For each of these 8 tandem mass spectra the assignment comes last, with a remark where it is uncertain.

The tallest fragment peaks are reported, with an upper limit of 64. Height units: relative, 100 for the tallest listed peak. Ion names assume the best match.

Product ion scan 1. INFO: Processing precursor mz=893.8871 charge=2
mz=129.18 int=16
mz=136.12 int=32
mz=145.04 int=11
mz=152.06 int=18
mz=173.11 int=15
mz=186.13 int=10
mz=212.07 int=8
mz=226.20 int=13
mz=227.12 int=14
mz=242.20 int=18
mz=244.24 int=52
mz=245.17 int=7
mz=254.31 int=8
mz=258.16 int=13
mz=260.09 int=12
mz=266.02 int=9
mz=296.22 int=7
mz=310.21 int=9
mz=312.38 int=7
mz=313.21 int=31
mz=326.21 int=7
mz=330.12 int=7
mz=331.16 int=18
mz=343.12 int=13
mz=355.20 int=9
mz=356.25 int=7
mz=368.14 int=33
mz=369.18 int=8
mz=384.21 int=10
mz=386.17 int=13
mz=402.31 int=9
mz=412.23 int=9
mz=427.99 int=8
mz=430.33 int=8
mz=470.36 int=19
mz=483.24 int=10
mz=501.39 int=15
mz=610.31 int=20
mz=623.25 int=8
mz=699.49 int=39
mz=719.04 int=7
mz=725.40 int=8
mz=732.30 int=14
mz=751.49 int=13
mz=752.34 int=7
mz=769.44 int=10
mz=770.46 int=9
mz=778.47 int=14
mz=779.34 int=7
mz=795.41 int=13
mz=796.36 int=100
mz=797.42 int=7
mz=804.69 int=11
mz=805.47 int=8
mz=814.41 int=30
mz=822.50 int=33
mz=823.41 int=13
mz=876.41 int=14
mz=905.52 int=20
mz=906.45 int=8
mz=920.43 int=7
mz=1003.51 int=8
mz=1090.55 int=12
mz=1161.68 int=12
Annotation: 244.24 [y2] | 822.50 [y8-H3PO4] | 313.21 [b4-H2O] | 610.31 [y6-H3PO4 or b13-H3PO4++] | 470.36 [y4] | 331.16 [b4] | 242.20 [b3-H2O] | 129.18 [y1-H2O] | 501.39 [b6] | 173.11 [b2] | 226.20 [y2-H2O] | 823.41 [y7] | 260.09 [b3] | 769.44 [b9-H3PO4] | 483.24 [b6-H2O] | 402.31 [a5] | 725.40 [y7-H3PO4] | 430.33 [b5] | 1003.51 [y9-H3PO4] | 920.43 [y8]
Match: TASAVAGKT[+79.9663]PDAS[+79.9663]PEPK - 0.99
Chemical formula: C69H117N19O32P2
From protein: 26S proteasome non-ATPase regulatory subunit 1 (Psmd1, Q3TXS7)
Taxon: Mus musculus
Residues whose order the peaks leave open: T1-A2, G7-T9, D11-S13, P14-E15, P16-K17

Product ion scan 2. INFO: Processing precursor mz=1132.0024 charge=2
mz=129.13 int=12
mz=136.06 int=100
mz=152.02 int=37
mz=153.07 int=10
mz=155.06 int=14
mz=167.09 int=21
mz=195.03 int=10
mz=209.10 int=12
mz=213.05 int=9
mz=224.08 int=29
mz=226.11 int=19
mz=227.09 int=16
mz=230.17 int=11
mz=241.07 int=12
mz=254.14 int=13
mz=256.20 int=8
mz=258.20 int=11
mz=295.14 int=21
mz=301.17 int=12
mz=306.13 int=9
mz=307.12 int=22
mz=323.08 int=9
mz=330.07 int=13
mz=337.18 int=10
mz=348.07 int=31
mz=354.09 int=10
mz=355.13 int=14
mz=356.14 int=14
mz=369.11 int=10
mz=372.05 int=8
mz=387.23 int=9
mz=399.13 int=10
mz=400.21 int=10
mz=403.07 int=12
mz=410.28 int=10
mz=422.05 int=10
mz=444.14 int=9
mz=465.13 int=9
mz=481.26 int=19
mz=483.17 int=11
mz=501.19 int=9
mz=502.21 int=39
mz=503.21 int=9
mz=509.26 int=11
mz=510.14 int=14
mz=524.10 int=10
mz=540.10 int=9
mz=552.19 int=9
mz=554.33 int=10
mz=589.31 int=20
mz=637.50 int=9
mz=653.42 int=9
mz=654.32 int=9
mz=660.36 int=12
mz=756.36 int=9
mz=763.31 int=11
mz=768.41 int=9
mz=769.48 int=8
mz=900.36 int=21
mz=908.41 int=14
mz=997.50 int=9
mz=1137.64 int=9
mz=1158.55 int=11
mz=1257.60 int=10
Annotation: 502.21 [y4] | 900.36 [y8] | 589.31 [y5] | 908.41 [b10-H3PO4] | 660.36 [y6] | 129.13 [y1-H2O] | 509.26 [b6-H3PO4] | 1158.55 [y10] | 258.20 [y2-H2O] | 763.31 [y7] | 354.09 [b3] | 1257.60 [y11] | 410.28 [b5-H3PO4] | 387.23 [y3-H2O] | 503.21 [y4 iso1] | 256.20 [b3-H3PO4]
Match: SVS[+79.9663]PGVTQAVVEEHCASPEEK - 0.55; S[+79.9663]VSPGVTQAVVEEHCASPEEK - 0.45
The peaks do not settle the modification site.
From protein: Microtubule-associated protein 1B (Map1b, P14873)
Taxon: Mus musculus

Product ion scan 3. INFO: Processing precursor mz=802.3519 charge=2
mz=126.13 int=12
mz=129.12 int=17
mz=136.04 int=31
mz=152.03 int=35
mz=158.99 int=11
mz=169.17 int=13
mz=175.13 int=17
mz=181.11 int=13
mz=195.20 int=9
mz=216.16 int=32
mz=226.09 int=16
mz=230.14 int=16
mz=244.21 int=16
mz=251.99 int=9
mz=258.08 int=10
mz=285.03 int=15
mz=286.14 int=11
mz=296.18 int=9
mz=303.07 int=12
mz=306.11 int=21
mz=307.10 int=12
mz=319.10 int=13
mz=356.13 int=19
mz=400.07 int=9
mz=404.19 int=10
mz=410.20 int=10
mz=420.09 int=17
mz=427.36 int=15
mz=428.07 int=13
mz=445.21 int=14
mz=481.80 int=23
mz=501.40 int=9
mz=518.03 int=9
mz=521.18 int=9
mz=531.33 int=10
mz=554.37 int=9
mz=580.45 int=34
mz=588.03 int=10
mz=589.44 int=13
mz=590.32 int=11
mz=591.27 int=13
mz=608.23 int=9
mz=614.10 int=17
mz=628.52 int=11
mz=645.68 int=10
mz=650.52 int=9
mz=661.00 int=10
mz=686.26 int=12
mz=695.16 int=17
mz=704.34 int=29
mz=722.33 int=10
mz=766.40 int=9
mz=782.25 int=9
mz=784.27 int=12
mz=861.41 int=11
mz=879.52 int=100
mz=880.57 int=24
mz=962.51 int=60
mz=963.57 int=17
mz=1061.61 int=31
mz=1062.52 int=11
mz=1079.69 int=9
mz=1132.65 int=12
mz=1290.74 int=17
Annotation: 879.52 [y9] | 962.51 [y10-H3PO4] | 580.45 [y11++] | 216.16 [b2] | 1061.61 [y11-H3PO4] | 880.57 [y9 iso1] | 356.13 [b4-H2O] | 1290.74 [y14-H3PO4] | 695.16 [y7 or y14++] | 420.09 [y4] | 963.57 [y10-H3PO4 iso1] | 175.13 [y1] | 285.03 [b3-H2O] | 445.21 [b5] | 591.27 [y6-NH3] | 428.07 [b5-NH3] | 1132.65 [y12-H3PO4] | 303.07 [b3] | 861.41 [y9-H2O] | 1062.52 [y11-H3PO4 iso1] | 782.25 [y8] | 608.23 [y6] | 521.18 [y5]
Match: SQSAAVT[+79.9663]PSSSTSSAR - 0.99
Chemical formula: C59H103N20O30P
From protein: Proteasomal ubiquitin receptor ADRM1 (Adrm1, Q9JKV1)
Taxon: Mus musculus
Residues whose order the peaks leave open: S1-Q2, V6-T7, S13-A15

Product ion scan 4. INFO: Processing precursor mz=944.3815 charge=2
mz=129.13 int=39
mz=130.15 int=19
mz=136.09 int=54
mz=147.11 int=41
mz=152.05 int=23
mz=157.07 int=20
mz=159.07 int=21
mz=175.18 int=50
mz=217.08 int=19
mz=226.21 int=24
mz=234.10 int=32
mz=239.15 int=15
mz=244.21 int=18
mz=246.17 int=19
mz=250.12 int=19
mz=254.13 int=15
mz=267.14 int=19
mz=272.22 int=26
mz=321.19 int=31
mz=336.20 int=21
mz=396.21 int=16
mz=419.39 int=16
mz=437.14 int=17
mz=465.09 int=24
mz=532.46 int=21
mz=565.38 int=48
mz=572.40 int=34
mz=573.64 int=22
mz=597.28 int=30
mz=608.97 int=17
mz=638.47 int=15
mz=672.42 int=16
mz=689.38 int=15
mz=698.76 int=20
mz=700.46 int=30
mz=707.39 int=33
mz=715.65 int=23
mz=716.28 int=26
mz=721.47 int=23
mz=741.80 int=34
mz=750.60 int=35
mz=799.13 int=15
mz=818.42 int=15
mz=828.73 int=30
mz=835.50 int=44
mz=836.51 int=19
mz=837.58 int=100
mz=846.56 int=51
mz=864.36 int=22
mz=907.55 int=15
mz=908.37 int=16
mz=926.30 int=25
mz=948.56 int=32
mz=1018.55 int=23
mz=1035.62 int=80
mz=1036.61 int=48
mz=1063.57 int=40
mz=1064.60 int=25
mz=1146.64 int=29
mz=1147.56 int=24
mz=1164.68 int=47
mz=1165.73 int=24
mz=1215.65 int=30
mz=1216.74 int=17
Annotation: 1035.62 [y9] | 175.18 [b2] | 565.38 [y5] | 1036.61 [y9 iso1] | 1164.68 [y10] | 835.50 [y7] | 147.11 [y1 or a2] | 129.13 [y1-H2O] | 948.56 [y8] | 234.10 [y2] | 321.19 [y3] | 1146.64 [y10-H2O] | 1165.73 [y10 iso1] | 1147.56 [y10-H2O iso1] | 721.47 [y6] | 1018.55 [y9-NH3] | 157.07 [b2-H2O] | 217.08 [y2-NH3] | 836.51 [y7 iso1] | 244.21 [b3-H3PO4] | 818.42 [y7-NH3]
Match: SSS[+79.9663]S[+79.9663]SQESLNRPFSSK - 0.45; SSSS[+79.9663]S[+79.9663]QESLNRPFSSK - 0.15; SSS[+79.9663]SS[+79.9663]QESLNRPFSSK - 0.10; SS[+79.9663]SS[+79.9663]SQESLNRPFSSK - 0.10
The peaks do not settle the modification site.

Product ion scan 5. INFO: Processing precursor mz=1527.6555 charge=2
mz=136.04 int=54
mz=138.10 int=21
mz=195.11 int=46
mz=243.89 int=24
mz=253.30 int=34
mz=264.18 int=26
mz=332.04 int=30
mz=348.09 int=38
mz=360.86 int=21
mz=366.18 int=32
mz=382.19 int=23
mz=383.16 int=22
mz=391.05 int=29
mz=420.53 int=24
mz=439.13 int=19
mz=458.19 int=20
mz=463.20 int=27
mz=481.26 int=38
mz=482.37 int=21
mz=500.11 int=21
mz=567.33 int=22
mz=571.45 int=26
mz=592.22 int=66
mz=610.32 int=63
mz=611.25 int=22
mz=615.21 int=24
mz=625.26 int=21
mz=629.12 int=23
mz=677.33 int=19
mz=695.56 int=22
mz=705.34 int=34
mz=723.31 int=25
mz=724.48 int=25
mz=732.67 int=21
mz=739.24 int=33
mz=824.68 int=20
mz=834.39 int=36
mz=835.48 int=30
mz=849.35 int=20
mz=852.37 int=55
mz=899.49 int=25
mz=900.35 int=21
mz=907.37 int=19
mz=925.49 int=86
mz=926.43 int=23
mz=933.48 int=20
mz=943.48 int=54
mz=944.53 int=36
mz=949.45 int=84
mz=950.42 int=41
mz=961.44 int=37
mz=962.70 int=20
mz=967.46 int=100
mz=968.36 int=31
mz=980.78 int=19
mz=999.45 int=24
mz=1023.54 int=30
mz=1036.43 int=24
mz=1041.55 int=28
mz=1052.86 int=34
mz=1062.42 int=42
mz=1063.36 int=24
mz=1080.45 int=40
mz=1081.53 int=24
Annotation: none
Match: unassigned

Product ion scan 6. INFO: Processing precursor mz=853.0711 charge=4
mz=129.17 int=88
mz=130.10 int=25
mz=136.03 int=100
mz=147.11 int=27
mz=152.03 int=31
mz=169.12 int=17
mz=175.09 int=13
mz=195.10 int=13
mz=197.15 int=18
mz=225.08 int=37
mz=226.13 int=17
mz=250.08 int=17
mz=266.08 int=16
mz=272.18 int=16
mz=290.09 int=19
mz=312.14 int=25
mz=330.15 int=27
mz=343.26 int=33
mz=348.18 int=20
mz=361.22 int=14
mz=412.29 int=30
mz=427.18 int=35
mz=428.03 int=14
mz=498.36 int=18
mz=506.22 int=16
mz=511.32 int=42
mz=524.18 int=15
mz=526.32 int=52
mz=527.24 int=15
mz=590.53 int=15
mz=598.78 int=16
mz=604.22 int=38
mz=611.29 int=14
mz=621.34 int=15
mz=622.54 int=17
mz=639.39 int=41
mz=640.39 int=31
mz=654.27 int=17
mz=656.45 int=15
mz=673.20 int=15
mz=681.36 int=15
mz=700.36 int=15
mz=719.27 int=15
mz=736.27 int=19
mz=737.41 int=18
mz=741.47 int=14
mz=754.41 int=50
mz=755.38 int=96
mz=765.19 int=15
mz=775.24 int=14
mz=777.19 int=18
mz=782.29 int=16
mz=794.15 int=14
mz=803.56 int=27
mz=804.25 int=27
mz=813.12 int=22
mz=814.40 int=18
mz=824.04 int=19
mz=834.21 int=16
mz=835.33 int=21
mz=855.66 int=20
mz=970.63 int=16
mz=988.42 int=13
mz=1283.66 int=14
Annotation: 129.17 [y1-H2O] | 526.32 [b5] | 511.32 [y5-H3PO4] | 639.39 [b6] | 225.08 [b2] | 427.18 [b4] | 343.26 [y3] | 412.29 [y4-H3PO4] | 147.11 [y1] | 312.14 [b3] | 197.15 [a2] | 527.24 [b5 iso1] | 719.27 [b12++] | 621.34 [b6-H2O] | 741.47 [y7-H3PO4] | 611.29 [a6]
Match: HSSDVLKEES[+79.9663]EDDQNHS[+79.9663]DEDNTEVS[+79.9663]PVK - 0.95
Chemical formula: C127H200N37O67P3
From protein: Ras-specific guanine nucleotide-releasing factor 1 (Rasgrf1, P27671)
Taxon: Mus musculus
Residues whose order the peaks leave open: H1-S2, K7-D12, D13-S25, P26-V27

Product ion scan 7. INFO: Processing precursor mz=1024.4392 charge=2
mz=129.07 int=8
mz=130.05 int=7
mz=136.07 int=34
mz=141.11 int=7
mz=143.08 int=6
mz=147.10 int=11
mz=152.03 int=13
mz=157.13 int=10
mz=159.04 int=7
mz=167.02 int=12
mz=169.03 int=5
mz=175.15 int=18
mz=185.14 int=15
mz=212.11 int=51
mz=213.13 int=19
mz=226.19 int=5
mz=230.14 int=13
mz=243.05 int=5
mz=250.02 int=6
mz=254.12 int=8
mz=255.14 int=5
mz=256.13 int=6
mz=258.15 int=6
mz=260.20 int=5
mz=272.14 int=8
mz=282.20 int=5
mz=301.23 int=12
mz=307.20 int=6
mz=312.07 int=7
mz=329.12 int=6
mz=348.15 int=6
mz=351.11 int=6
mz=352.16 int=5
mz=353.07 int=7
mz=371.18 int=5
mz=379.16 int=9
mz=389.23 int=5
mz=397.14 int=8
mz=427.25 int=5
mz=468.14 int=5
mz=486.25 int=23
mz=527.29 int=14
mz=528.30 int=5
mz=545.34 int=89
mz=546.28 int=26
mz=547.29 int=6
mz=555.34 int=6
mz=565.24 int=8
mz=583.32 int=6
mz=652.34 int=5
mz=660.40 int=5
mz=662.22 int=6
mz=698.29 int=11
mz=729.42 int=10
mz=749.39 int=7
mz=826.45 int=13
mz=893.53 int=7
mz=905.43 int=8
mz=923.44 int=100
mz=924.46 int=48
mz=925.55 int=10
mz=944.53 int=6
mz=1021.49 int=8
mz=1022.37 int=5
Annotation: 923.44 [y9-H3PO4] | 545.34 [y5] | 212.11 [b3-H2O] | 924.46 [y8] | 546.28 [y5 iso1] | 175.15 [y1] | 527.29 [y5-H2O] | 826.45 [y8-H3PO4] | 230.14 [b3] | 301.23 [a4] | 925.55 [y8 iso1] | 729.42 [y7-H3PO4] | 157.13 [y1-H2O] | 1021.49 [y9] | 272.14 [y2-H2O] | 141.11 [b2-H2O] | 159.04 [b2] | 893.53 [b10-H2O] | 329.12 [b4] | 660.40 [y6] | 1022.37 [y9 iso1]
Match: ASAVPDPSSVDPPS[+79.9663]DPSADR at M+1 - 0.95
Chemical formula: C81H128N23O37P
From protein: APC membrane recruitment protein 2 (Amer2, Q8CCJ4)
Taxon: Mus musculus
Residues whose order the peaks leave open: A1-S2, P5-D11, P13-S14, P16-D19

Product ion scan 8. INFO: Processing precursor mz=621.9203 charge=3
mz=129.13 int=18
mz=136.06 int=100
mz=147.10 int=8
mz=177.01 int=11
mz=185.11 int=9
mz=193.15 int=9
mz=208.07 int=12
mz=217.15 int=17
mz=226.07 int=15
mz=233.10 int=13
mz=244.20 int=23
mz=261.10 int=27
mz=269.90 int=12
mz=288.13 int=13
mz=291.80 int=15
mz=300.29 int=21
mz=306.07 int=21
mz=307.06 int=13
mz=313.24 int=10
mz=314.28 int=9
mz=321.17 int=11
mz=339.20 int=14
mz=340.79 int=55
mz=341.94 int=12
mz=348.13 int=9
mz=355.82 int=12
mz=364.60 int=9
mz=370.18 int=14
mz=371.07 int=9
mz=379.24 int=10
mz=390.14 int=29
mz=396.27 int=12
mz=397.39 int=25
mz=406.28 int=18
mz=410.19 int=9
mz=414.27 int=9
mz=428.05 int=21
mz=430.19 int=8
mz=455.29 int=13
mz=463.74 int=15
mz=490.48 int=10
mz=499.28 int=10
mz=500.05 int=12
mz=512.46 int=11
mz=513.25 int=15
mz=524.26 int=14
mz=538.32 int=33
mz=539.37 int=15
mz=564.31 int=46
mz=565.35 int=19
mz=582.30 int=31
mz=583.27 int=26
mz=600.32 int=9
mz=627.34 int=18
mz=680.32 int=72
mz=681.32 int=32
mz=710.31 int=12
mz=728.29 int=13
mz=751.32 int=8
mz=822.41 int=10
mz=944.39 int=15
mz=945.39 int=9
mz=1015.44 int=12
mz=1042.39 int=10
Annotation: 680.32 [y6] | 340.79 [y6++] | 681.32 [y6 iso1] | 582.30 [y6-H3PO4] | 244.20 [y2] | 129.13 [y1-H2O] | 627.34 [b7-H3PO4] | 944.39 [b10-H3PO4] | 728.29 [b8-H3PO4] | 1015.44 [b11-H3PO4] | 313.24 [y3-H3PO4] | 822.41 [y8] | 1042.39 [b10] | 945.39 [b10-H3PO4 iso1] | 414.27 [y4-H3PO4] | 751.32 [y7] | 147.10 [y1] | 430.19 [b4]
Match: KEGDGS[+79.9663]ATTDAAPATS[+79.9663]PK - 0.85; KEGDGS[+79.9663]ATTDAAPAT[+79.9663]SPK - 0.05
The peaks do not settle the modification site.
Chemical formula: C69H116N20O36P2
From protein: Neuromodulin (Gap43, P06837)
Taxon: Mus musculus
Residues whose order the peaks leave open: K1-D4, G5-D10, P13-S16

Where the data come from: Species: Mus musculus. Instrument | Orbitrap Fusion Lumos. Fragments were measured at unit resolution, so match them within 0.5 m/z.